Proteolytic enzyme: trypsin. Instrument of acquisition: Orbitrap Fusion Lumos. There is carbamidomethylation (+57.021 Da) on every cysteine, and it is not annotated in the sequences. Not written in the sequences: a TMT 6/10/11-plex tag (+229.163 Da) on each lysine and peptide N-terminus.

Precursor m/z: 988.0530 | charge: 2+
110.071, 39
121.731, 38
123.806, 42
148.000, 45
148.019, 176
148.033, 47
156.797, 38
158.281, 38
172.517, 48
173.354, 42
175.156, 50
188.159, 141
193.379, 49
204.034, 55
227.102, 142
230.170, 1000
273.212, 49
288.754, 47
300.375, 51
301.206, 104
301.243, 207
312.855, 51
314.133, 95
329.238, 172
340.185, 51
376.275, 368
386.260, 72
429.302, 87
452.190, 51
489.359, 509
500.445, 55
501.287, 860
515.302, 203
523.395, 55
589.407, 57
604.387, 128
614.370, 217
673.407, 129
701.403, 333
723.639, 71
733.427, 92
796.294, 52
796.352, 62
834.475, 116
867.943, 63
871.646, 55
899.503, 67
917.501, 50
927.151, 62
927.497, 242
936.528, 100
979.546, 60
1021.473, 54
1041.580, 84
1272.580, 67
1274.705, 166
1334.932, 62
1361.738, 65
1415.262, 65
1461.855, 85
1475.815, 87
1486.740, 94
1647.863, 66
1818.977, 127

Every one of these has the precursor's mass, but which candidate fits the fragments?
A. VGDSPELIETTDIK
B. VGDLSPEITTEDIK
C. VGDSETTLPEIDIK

The answer is VGDLSPEITTEDIK, option B. Ion types: b and y; matched: 8 for A, 14 for B and 7 for C.

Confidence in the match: 99%
Labelled peaks: 227.102 (internal PE); 230.170 (intact tag); 301.243 (a1); 314.133 (internal SPE); 329.238 (b1); 340.185 (internal PEI); 376.275 (y1); 386.260 (b2); 489.359 (y2); 501.287 (b3); 604.387 (y3); 614.370 (b4); 673.407 (a5); 701.403 (b5); 733.427 (y4); 834.475 (y5); 899.503 (a7); 927.497 (b7); 979.546 (p-NH3++); 1274.705 (y9); 1361.738 (y10); 1486.740 (b12)